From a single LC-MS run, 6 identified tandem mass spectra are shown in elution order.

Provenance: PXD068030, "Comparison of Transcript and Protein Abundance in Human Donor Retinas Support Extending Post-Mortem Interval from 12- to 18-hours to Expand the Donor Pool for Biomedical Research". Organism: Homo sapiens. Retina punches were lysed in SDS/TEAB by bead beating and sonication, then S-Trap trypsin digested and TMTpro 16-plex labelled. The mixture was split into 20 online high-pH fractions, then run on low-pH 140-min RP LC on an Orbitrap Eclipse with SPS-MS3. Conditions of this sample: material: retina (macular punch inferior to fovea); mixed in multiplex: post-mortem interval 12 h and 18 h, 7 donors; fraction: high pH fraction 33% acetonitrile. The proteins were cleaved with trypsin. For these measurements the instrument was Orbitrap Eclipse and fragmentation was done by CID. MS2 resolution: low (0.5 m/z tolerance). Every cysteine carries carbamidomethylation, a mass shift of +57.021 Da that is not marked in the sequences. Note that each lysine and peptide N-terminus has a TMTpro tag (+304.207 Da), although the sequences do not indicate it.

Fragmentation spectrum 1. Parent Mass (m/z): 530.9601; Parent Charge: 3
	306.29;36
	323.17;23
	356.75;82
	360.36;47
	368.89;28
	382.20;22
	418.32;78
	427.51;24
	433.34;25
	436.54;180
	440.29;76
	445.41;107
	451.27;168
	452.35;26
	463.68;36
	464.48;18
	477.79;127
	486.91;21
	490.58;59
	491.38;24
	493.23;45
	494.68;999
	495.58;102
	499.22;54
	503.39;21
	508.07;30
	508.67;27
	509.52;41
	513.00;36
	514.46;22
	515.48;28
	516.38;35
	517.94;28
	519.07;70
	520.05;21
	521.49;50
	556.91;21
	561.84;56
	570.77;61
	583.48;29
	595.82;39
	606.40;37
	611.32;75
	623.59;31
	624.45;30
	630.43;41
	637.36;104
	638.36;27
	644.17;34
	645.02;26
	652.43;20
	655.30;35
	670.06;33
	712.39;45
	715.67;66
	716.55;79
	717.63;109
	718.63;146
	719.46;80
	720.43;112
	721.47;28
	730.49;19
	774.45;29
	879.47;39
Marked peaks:
- 451.27: y1
- 611.32: y2
- 712.39: y3
- 356.75: y3++
- 606.40: b3
- 879.47: b5
- 436.54: y4++ or b1
- 452.35: y1 isotope
Best hit: MVALCTCK
Confidence in the match: highly likely, 90%
Share of listed intensity explained: 15%; Protein: CDGSH iron-sulfur domain-containing protein 3, mitochondrial (CISD3, P0C7P0); Measured neutral mass: 1589.858 Da

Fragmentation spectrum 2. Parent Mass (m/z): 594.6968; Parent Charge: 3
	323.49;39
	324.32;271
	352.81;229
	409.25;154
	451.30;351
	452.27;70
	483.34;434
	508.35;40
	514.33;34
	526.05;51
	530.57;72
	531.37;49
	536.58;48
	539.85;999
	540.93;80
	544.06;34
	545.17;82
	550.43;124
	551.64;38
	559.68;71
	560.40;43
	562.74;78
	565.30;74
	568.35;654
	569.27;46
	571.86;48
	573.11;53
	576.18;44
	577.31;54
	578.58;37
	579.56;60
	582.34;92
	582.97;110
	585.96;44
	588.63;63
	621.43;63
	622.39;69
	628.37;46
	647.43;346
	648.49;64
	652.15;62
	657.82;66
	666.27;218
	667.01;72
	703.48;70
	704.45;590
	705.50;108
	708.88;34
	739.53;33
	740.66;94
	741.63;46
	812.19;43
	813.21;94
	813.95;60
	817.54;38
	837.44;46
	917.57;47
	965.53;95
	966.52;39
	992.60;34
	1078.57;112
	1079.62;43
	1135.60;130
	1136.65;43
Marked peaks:
- 451.30: y1
- 550.43: y2
- 647.43: y3
- 324.32: y3++
- 704.45: y4
- 352.81: y4++
- 817.54: y5
- 409.25: y5++
- 622.39: b3
- 837.44: b5
- 965.53: b6
- 483.34: b6++
- 1078.57: b7
- 539.85: b7++
- 1135.60: b8
- 568.35: b8++
- 666.27: b10++ or y10++
- 648.49: y3 isotope
- 705.50: y4 isotope
- 966.52: b6 isotope
- 1079.62: b7 isotope
- 1136.65: b8 isotope
Best hit: FAVTNQIGPVK
Confidence in the match: almost certain, 99%
Share of listed intensity explained: 68%; Protein: Nidogen-2 (NID2, Q14112); Measured neutral mass: 1781.069 Da

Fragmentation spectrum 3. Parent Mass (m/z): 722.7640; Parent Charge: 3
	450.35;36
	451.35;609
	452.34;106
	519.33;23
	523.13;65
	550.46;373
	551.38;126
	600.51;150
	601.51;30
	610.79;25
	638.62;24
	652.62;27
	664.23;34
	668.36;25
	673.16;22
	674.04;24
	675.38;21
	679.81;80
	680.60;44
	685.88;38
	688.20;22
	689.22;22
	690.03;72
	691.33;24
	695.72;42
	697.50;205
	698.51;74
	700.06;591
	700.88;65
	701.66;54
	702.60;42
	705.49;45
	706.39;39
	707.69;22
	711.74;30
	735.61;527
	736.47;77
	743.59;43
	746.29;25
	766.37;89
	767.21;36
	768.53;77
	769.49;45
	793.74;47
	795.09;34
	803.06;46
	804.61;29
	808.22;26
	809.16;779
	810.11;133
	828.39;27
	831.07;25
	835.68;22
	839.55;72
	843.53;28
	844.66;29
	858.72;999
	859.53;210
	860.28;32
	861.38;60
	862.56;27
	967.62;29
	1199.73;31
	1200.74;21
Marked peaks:
- 451.35: y1
- 550.46: y2
- 697.50: y3
- 768.53: y4
- 839.55: y5
- 967.62: y6
- 519.33: b2
- 843.53: b5
- 1199.73: b8
- 600.51: b8++
- 700.06: b10++
- 735.61: b11++
- 809.16: b12++
- 858.72: b13++
- 452.34: y1 isotope
- 551.38: y2 isotope
- 698.51: y3 isotope
- 769.49: y4 isotope
- 1200.74: b8 isotope
Best hit: TLPNIQEVQAAFVK
Confidence in the match: almost certain, 99%
Share of listed intensity explained: 71%; Protein: Myotubularin-related protein 10 (MTMR10, Q9NXD2); Measured neutral mass: 2165.270 Da

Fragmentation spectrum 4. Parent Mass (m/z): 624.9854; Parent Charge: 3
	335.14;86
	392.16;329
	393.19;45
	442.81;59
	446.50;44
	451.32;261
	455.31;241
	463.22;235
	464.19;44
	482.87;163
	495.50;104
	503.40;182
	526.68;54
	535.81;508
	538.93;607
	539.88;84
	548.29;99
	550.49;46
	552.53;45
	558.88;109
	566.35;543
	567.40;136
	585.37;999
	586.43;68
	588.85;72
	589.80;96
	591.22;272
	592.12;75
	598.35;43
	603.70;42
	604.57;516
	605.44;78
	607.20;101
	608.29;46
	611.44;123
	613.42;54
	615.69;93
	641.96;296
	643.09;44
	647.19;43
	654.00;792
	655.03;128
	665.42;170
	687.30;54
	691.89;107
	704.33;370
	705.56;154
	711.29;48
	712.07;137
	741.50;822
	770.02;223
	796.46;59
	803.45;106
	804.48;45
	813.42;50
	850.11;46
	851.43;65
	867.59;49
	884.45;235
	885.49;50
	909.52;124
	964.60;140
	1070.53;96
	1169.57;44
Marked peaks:
- 335.14: y2
- 392.16: y3
- 463.22: y4
- 591.22: y5
- 704.33: y6
- 803.45: y7
- 495.50: y8++
- 813.42: b4
- 884.45: b5
- 1070.53: b6
- 535.81: b6++
- 1169.57: b7
- 585.37: b7++
- 641.96: b8++
- 741.50: b10++
- 770.02: b11++
- 850.11: b12++
- 687.30: y6-NH3
- 393.19: y3 isotope
- 464.19: y4 isotope
- 592.12: y5 isotope
- 804.48: y7 isotope
- 885.49: b5 isotope
Best hit: VDMYAWVLQAGCR
Confidence in the match: highly likely, 90%
Share of listed intensity explained: 46%; Protein: 1-phosphatidylinositol 4,5-bisphosphate phosphodiesterase eta-2 (PLCH2, O75038); Measured neutral mass: 1871.934 Da

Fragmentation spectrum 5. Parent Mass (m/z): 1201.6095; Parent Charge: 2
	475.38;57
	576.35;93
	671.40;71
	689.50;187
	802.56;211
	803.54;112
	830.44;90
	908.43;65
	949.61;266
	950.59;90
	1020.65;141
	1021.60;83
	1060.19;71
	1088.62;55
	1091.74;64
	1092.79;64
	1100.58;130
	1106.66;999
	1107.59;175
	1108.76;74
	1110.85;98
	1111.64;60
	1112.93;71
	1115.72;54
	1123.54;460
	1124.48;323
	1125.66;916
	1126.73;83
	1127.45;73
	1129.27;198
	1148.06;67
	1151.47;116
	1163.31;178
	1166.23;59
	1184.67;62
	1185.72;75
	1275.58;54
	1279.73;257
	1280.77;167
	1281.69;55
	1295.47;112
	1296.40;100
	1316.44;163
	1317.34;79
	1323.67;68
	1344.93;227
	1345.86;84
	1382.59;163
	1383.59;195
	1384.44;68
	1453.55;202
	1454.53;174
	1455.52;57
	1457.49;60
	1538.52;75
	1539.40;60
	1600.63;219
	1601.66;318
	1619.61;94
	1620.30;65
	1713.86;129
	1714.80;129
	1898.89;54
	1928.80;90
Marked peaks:
- 908.43: y8
- 1123.54: y11
- 1295.47: y13
- 1382.59: y14
- 1453.55: y15
- 1600.63: y16
- 1713.86: y17
- 475.38: b2
- 576.35: b3
- 689.50: b4
- 802.56: b5
- 949.61: b6
- 1020.65: b7
- 1279.73: b10
- 671.40: b4-H2O
- 803.54: b5 isotope
- 950.59: b6 isotope
- 1021.60: b7 isotope
- 1124.48: y11 isotope
- 1280.77: b10 isotope
- 1296.40: y13 isotope
- 1454.53: y15 isotope
- 1714.80: y17 isotope
Best hit: GLTLLFASGDSGAGCWSVSGR
Confidence in the match: highly likely, 90%
Share of listed intensity explained: 40%; Protein: Tripeptidyl-peptidase 1 (TPP1, O14773); Measured neutral mass: 2401.204 Da

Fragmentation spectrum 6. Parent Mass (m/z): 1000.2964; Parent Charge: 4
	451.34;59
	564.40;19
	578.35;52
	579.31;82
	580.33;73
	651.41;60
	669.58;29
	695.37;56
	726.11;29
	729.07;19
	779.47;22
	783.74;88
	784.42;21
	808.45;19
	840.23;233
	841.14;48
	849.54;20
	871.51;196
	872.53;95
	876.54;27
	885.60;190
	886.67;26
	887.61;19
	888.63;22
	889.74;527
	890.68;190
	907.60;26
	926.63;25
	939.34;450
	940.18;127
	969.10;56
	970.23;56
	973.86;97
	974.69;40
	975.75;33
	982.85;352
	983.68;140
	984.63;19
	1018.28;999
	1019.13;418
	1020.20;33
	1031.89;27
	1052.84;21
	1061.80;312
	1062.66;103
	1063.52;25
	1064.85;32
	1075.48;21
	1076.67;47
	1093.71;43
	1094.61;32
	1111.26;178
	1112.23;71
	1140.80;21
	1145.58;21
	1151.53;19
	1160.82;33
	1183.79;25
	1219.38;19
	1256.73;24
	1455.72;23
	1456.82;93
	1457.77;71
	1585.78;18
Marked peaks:
- 451.34: y1
- 651.41: y3
- 779.47: y4
- 926.63: y5
- 1456.82: y10
- 885.60: y13++
- 1018.28: y16++
- 1061.80: y17++
- 1111.26: y18++
- 1160.82: y19++
- 578.35: b2
- 871.51: b5
- 783.74: b12++
- 840.23: b13++
- 889.74: b14++
- 939.34: b15++
- 982.85: b16++
- 973.86: b16-H2O++
- 872.53: b5 isotope
- 1457.77: y10 isotope
Best hit: LCPPVPGQALLDLVVSPPAPTDPSFAQFQAEK
Confidence in the match: highly likely, 90%
Share of listed intensity explained: 65%; Protein: Alanine aminotransferase 1 (GPT, P24298); Measured neutral mass: 3997.156 Da